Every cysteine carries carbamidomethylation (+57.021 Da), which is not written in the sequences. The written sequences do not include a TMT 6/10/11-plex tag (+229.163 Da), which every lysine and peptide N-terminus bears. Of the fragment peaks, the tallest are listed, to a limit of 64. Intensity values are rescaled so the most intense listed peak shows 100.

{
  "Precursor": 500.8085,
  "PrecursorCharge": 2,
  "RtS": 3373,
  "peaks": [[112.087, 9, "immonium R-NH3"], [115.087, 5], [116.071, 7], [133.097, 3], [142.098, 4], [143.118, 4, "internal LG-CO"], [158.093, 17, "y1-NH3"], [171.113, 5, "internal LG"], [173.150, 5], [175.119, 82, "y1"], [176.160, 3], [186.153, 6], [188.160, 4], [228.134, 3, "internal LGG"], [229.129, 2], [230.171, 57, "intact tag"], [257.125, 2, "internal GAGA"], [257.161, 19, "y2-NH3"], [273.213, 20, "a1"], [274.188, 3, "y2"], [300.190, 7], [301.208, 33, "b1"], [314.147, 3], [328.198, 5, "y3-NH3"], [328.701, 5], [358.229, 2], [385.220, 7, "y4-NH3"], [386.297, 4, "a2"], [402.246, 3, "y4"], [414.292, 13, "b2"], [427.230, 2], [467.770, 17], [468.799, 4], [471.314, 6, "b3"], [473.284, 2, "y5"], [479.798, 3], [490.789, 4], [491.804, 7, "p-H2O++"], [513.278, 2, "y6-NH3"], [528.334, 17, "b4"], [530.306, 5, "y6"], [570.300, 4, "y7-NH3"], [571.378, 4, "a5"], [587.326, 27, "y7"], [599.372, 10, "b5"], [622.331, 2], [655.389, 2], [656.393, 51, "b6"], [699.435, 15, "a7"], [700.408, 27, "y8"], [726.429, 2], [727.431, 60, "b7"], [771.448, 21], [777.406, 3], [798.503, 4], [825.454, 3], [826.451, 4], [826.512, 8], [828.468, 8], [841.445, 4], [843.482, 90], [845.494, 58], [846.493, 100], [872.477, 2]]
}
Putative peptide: ALGGAGAVR 99%
Formula: C40[13C]4H78N13[15N]O12; Mass error: -0.4 ppm; Share of listed intensity explained: 57%; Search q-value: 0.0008; Source protein: Phycobiliprotein ApcE (apcE, P28035); Neutral mass: 999.602 Da; Order not shown by the fragments: none

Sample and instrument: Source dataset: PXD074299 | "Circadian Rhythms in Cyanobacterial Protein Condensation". The sample is from Synechococcus elongatus PCC 7942 = FACHB-805. Sample details: strain: PCC 7942; time: dusk; extract: insoluble pellet fraction. Peptides were produced with trypsin as the protease. Precursors were fragmented using HCD; instrument: Orbitrap Fusion Lumos.